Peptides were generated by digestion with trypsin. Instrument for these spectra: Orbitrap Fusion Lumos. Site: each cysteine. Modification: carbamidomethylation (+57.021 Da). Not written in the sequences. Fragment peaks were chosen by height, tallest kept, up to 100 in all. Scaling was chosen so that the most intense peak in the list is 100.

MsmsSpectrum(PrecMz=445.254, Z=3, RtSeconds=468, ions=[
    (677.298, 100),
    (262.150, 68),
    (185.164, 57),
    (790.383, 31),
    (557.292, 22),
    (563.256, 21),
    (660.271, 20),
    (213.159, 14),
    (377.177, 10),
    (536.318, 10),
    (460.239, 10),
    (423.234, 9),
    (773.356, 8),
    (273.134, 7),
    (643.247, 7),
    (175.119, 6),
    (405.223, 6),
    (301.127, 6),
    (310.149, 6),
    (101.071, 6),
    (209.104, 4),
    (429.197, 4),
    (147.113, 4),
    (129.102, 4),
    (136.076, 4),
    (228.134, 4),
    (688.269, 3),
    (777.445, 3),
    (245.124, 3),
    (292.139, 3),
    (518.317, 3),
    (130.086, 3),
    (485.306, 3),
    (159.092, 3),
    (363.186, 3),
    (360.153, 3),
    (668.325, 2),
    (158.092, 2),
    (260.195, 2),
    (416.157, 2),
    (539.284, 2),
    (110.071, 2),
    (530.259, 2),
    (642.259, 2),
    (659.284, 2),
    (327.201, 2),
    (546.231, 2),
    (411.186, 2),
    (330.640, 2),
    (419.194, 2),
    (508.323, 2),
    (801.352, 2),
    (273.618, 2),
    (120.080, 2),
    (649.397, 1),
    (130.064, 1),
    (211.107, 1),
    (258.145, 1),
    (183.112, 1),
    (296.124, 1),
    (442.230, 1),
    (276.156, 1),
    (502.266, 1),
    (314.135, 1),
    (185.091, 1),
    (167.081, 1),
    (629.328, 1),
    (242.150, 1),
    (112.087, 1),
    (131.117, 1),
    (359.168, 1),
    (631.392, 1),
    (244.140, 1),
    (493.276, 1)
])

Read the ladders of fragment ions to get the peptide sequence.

The neutral mass is 1332.740 Da for the 3+ precursor at m/z 445.254.

y ladder as read from the C-terminus, with water plus a proton (19.018) as the base:
y1 147.113: +128.095 = K
y2 276.156: +129.043 = E
y3 363.186: +87.030 = S
y4 460.239: +97.053 = P
y5 557.292: +97.053 = P
Between the last y ion and the whole peptide (MH+): 776.46 = unidentified residues

Reading the b ions from the N-terminus, with a proton (1.007) as the start:
b2 209.104: +208.097 = a gap (could be A + H, in either order)
b3 310.149: +101.045 = T
b4 423.234: +113.085 = L/I
b5 536.318: +113.084 = L/I
b6 649.397: +113.079 = L/I

Joining the ladders at b 649.397 and y 557.292: 128.07 = Q

These steps get as far as <gap 208.097>TLLLQPPSEK, leaving the gaps open. Each L may be isoleucine.

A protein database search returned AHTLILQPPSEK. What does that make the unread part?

208.097 = AH (calculated 208.096)
Peptide mass: 1332.740 Da (calculated).

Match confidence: 99%
Peak annotations: 101.071 -> imm Q | 110.071 -> imm H | 129.102 -> y1-H2O | 130.086 -> y1-NH3 | 147.113 -> y1 | 209.104 -> b2 | 258.145 -> y2-H2O | 276.156 -> y2 | 292.139 -> b3-H2O | 310.149 -> b3 | 363.186 -> y3 | 405.223 -> b4-H2O | 423.234 -> b4 | 442.230 -> y4-H2O | 460.239 -> y4 | 508.323 -> a5 | 536.318 -> b5 | 539.284 -> y5-H2O | 557.292 -> y5 | 631.392 -> b6-H2O | 649.397 -> b6 | 668.325 -> y6-NH3